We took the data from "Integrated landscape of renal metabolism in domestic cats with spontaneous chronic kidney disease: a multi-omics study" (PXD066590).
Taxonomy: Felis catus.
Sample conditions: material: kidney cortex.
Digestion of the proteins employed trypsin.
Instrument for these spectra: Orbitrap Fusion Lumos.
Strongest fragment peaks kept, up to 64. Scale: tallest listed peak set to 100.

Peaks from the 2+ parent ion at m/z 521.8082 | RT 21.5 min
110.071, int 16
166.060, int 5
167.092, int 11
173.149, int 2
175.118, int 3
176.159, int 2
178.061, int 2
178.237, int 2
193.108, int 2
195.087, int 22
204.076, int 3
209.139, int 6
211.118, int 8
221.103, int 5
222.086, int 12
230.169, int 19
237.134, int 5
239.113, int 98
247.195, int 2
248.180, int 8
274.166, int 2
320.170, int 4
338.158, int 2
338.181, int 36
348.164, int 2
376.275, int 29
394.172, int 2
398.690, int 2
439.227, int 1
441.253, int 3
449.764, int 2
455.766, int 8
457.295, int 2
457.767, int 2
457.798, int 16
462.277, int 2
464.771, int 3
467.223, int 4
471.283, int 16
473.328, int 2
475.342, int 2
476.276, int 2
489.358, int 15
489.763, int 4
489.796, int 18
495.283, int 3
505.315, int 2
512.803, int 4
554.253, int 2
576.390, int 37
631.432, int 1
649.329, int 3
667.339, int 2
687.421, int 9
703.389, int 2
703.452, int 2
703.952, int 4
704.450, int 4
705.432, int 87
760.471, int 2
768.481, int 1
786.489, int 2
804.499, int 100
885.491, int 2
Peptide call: THVESLK[TMT6plex] [near certain]
Modifications: a TMT 6/10/11-plex tag on K7; Elemental formula: C43[13C]4H80N11[15N]O14; Calculated mass: 1041.6021 Da; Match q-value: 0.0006; Protein match: Acyl-coenzyme A oxidase (ACOX3, A0ABI7Z2U2); Residues: 691-697
Ions assigned: y5 (804.499) | b2 (239.113) | y4 (705.432) | y3 (576.390) | b3 (338.181) | y1 (376.275) | cleaved tag (230.169) | y6^2+ (471.283) | Imm-H (110.071) | y2 (489.358) | y4-H2O (687.421) | a2 (211.118) | internal HV-CO (209.139) | internal HV (237.134) | b2-H2O (221.103) | b4 (467.223) | p-H2O^2+ (512.803) | b3-H2O (320.170) | b6-H2O (649.329) | y5-H2O (786.489) | y6-H2O^2+ (462.277) | b6 (667.339) | b5 (554.253) | a4 (439.227)